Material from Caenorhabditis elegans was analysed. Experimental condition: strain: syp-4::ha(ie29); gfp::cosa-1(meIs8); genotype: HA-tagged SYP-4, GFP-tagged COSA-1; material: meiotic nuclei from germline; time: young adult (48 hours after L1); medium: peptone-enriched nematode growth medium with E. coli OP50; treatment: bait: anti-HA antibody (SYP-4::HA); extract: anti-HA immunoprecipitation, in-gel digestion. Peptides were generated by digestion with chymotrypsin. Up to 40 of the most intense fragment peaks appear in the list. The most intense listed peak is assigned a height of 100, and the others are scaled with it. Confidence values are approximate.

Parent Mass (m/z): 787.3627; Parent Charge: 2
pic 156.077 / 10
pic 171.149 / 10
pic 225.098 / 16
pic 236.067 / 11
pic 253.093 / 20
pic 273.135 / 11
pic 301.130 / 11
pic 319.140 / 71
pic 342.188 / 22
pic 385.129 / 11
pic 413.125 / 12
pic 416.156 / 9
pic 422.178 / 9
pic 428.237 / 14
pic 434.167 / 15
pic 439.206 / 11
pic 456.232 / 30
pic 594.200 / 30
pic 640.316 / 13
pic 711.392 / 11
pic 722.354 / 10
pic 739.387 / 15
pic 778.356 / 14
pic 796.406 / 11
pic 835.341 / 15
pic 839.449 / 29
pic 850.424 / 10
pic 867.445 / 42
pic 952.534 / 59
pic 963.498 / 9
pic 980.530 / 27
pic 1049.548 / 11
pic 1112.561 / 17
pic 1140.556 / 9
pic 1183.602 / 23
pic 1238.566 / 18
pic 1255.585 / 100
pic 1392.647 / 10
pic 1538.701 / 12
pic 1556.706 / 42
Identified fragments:
319.140 → y2
434.167 → y3
594.200 → y4
835.341 → y7
342.188 → b3
456.232 → b4
640.316 → b6
739.387 → b7
796.406 → b8
867.445 → b9
980.530 → b10
1140.556 → b11
1255.585 → b12
1392.647 → b13
301.130 → y2-18
416.156 → y3-18
439.206 → b4-17
722.354 → b7-17
850.424 → b9-17
963.498 → b10-17
1238.566 → b12-17
428.237 → a4
711.392 → a7
839.449 → a9
952.534 → a10
1112.561 → a11
778.356 → precursor-18^2+
225.098 → DH-28 internal
253.093 → DH internal
413.125 → C[Carbamidomethyl]DH internal
Top candidate: QGRNPSVGAIC[Carbamidomethyl]DHY (0.99)
Formula: C65H100N22O22S
Calculated mass: 1572.7103 Da
Mass error: +0.3 ppm
Matched intensity: 82%
Backbone bonds with an ion: 10 of 13
Stretches of unproven order: Q1-R3, P5-S6